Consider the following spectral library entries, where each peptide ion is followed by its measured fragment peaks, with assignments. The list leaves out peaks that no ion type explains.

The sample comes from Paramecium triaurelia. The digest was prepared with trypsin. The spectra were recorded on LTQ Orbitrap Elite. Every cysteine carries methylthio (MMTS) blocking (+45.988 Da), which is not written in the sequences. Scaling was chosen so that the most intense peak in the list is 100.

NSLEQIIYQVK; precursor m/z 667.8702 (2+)
130.084; I=4 [y1-NH3]
147.112; I=13 [y1]
174.087; I=28 [a2]
184.071; I=8 [b2-H2O]
202.082; I=49 [b2]
215.138; I=6 [int(LE-CO)]
228.134; I=8 [int(QV)]
243.133; I=11 [int(LE)]
246.180; I=17 [y2]
258.108; I=9 [int(EQ)]
287.171; I=8 [a3]
292.128; I=10 [int(YQ)]
297.154; I=32 [b3-H2O]
315.166; I=45 [b3]
353.181; I=6 [int(LEQ-H2O)]
371.191; I=16 [int(LEQ)]
374.239; I=21 [y3]
405.212; I=10 [int(IYQ)]
426.193; I=8 [b4-H2O]
444.209; I=18 [b4]
484.276; I=8 [int(LEQI)]
537.302; I=64 [y4]
555.239; I=6 [b5-NH3]
572.264; I=10 [b5]
650.388; I=68 [y5]
685.351; I=10 [b6]
763.471; I=54 [y6]
874.505; I=23 [y7-NH3]
891.530; I=70 [y7]
1002.560; I=14 [y8-H2O]
1020.572; I=100 [y8]
1133.658; I=42 [y9]
Confidence: almost certain, 99%

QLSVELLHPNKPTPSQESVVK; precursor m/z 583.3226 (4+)
101.070; I=2 [a1]
110.070; I=7 [Imm-H]
147.112; I=7 [y1]
187.107; I=5 [int(SV)]
212.103; I=2 [int(PN)]
214.154; I=14 [a2]
225.124; I=5 [b2-NH3]
242.148; I=4 [b2]
246.180; I=4 [y2]
312.154; I=4 [b3-NH3]
316.150; I=4 [int(SVE)]
340.197; I=4 [int(PNK)]
411.222; I=2 [b4-NH3]
432.281; I=2 [y4]
437.235; I=17 [y8^2]
451.759; I=7 [b8-H2O^2]
493.277; I=3 [int(ELLH)]
516.607; I=10 [y14^3]
536.289; I=4 [y10^2]
554.304; I=4 [y15^3]
561.323; I=2 [y5]
578.814; I=100 [prec-H2O^4]
592.001; I=12 [y16^3]
600.335; I=3 [y11^2]
621.357; I=3 [b11-H2O^2]
635.013; I=53 [y17^3]
652.367; I=5 [b6-H2O]
668.036; I=20 [y18^3]
671.372; I=1 [y6-H2O]
697.046; I=57 [y19^3]
705.883; I=41 [y13^2]
720.411; I=4 [b13-H2O^2]
734.743; I=6 [y20^3]
774.413; I=15 [y14^2]
776.416; I=5 [y7]
830.956; I=7 [y15^2]
873.467; I=22 [y8]
887.496; I=7 [y16^2]
902.514; I=3 [b8-H2O]
952.017; I=14 [y17^2]
974.506; I=2 [y9]
1071.568; I=10 [y10]
Confidence: almost certain, 99%

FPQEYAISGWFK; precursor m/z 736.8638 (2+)
101.071; I=11 [Imm-Q]
120.081; I=32 [Imm-F]
136.076; I=10 [Imm-Y]
147.113; I=15 [y1]
159.093; I=15 [Imm-W]
198.124; I=7 [int(PQ-CO)]
217.133; I=35 [a2]
226.120; I=35 [int(PQ)]
230.112; I=3 [int(QE-CO)]
235.107; I=1 [int(YA)]
240.097; I=2 [int(QE-H2O)]
245.129; I=23 [b2]
258.108; I=7 [int(QE)]
276.170; I=4 [y2-H2O]
294.181; I=28 [y2]
331.140; I=3 [int(SGW)]
345.193; I=1 [a3]
355.160; I=24 [int(PQE)]
373.187; I=12 [b3]
421.170; I=2 [int(QEY)]
478.210; I=2 [int(SGWF)]
502.231; I=18 [b4]
518.225; I=9 [int(PQEY)]
537.282; I=13 [y4]
589.262; I=8 [int(PQEYA)]
605.798; I=14 [y10-H2O^2]
614.800; I=3 [y10^2]
624.315; I=41 [y5]
654.817; I=19 [y11-NH3^2]
663.330; I=100 [y11^2]
702.346; I=6 [int(PQEYAI)]
728.354; I=4 [prec-NH3^2]
808.436; I=31 [y7]
821.419; I=2 [a7]
849.414; I=6 [b7]
936.438; I=3 [b8]
971.499; I=46 [y8]
993.465; I=5 [b9]
1082.530; I=4 [y9-H2O]
1100.540; I=55 [y9]
1151.550; I=3 [a10]
1179.543; I=5 [b10]
1211.574; I=17 [y10-NH3]
1228.601; I=49 [y10]
1325.649; I=8 [y11]
Confidence: almost certain, 99%